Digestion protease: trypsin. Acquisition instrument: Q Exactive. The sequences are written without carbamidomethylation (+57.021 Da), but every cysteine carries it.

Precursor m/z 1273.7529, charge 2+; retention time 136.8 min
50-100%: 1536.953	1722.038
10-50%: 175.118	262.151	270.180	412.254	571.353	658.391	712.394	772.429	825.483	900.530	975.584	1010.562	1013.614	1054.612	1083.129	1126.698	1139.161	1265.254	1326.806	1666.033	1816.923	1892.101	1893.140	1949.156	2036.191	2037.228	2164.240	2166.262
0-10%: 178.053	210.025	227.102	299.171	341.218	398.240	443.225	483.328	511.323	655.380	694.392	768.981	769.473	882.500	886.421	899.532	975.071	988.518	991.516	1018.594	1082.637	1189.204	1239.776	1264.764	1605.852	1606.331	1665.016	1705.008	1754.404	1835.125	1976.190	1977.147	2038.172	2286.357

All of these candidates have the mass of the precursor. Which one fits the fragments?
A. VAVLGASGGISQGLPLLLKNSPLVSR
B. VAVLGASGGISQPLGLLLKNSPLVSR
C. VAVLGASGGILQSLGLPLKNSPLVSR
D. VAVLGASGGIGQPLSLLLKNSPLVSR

D
Matched fragment ions of the b and y series: 25 for A, 25 for B, 23 for C and 31 for D.

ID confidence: 0.99
Peaks accounted for:
1536.953	y14
1722.038	y16
772.429	y7
1265.254	parent-NH3++
900.530	y8
270.180	b3
2036.191	y20
658.391	y6
571.353	y5
1013.614	y9
712.394	b9
1139.161	y23++
1326.806	y12
1010.562	b12
825.483	b10
1949.156	y19
262.151	y2
1126.698	y10
2164.240	y22
175.118	y1
1666.033	y15 iso1
1892.101	y18
1018.594	y20++
341.218	internal AVLG
768.981	y14++
1082.637	y22++
1239.776	y11
882.500	b11
1665.016	y15
694.392	b9-H2O
511.323	b6
655.380	b8
1835.125	y17
1976.190	b21
1705.008	y16-NH3
483.328	a6
299.171	internal IGQ
1264.764	parent-H2O++
975.071	y19++